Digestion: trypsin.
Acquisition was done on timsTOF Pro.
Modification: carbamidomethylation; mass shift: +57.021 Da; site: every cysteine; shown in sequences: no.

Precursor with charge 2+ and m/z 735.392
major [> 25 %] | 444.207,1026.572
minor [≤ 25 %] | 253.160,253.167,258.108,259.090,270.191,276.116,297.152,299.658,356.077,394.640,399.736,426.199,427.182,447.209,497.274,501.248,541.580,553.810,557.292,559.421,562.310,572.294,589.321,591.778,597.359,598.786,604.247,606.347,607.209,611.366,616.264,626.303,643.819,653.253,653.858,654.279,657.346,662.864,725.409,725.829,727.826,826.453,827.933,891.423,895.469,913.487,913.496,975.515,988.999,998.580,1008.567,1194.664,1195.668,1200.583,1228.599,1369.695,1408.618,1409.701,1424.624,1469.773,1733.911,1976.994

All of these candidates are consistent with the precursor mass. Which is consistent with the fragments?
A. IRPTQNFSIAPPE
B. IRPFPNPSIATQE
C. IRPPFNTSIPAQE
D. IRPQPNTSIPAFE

It is C, IRPPFNTSIPAQE. Matched b and y ions per candidate: 2 for A, 6 for B, 12 for C and 2 for D.

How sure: confident, 99%
Fragment annotation: y2 +QE at 276.116, y4 +PA at 444.207, y5 +I at 557.292, y11 at 1200.583, b2 +IR at 270.191, b5 +PPF at 611.366, b6 +N at 725.409, b7 +T at 826.453, b8 +S at 913.487, b9 +I at 1026.572, b10²⁺ +P at 562.310, b11 +A at 1194.664, y2-H2O at 258.108, y2-NH3 at 259.090, y4-H2O at 426.199, y4-NH3 at 427.182, y6-H2O at 626.303, b2-NH3 at 253.167, b8-H2O at 895.469, b9-H2O at 1008.567, b10-NH3²⁺ at 553.810, b11-NH3²⁺ at 589.321, a9 at 998.580, prec at 1469.773, PAQ internal at 297.152, b11+i at 1195.668